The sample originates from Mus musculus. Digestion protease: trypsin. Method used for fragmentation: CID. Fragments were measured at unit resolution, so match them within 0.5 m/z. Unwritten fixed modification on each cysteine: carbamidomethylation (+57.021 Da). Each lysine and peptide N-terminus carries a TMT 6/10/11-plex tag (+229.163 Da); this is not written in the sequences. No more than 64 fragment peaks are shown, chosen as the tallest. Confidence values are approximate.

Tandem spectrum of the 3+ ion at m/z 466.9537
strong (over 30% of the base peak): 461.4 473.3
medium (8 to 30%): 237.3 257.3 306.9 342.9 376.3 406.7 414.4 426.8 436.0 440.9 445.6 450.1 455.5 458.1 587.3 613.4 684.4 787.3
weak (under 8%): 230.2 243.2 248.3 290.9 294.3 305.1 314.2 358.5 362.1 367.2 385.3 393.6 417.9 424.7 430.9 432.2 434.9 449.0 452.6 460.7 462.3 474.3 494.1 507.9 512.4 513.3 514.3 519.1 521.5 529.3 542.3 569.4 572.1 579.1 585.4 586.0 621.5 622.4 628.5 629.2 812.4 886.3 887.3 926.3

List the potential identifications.
1. VGGVAAQNPK (99%)

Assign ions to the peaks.
461.4 [precursor-H2O 3+], 473.3 [y2], 342.9 [b6 2+], 376.3 [y1], 406.7 [b7 2+], 613.4 [b5], 237.3 [y2 2+], 684.4 [b6], 587.3 [y3], 542.3 [b4], 474.3 [y2 isotope], 812.4 [b7], 569.4 [y3-H2O]

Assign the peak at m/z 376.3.
That's y1 at m/z 376.3, in other words the last residue (K), charge 1+.

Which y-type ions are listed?
y1, y2 and y3.

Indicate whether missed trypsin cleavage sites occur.
Missed sites: 0.